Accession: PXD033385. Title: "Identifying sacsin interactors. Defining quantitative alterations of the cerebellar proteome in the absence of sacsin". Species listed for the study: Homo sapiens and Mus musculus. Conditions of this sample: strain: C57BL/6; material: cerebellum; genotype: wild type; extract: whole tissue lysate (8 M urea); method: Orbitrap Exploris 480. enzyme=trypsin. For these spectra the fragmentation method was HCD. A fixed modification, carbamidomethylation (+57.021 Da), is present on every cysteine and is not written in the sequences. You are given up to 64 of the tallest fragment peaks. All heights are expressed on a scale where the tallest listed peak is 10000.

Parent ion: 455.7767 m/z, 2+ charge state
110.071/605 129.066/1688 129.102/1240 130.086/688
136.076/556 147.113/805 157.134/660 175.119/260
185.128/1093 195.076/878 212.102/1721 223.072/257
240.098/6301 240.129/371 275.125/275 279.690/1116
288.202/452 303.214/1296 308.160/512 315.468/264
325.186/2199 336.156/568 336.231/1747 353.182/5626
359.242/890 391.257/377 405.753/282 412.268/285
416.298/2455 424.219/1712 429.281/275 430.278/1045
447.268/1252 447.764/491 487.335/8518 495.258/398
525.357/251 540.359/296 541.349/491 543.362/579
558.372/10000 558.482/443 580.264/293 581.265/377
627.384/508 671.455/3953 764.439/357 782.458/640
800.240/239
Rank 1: (pyro)-QQIAALRK (0.75)
Observed mass: 909.539 Da
Assigned peaks: [(558.372, "y5"), (487.335, "y4"), (240.098, "b2"), (353.182, "b3"), (671.455, "y6"), (416.298, "y3"), (325.186, "a3"), (336.231, "y6 2+"), (212.102, "a2"), (424.219, "b4"), (303.214, "y2"), (447.268, "p-NH3 2+"), (129.102, "y1-H2O"), (279.690, "y5 2+"), (185.128, "internal-IA"), (147.113, "y1"), (130.086, "y1-NH3"), (157.134, "internal-IA-CO"), (336.156, "b3-NH3"), (541.349, "y5-NH3"), (495.258, "b5"), (764.439, "b7"), (412.268, "internal-AALR"), (223.072, "b2-NH3")]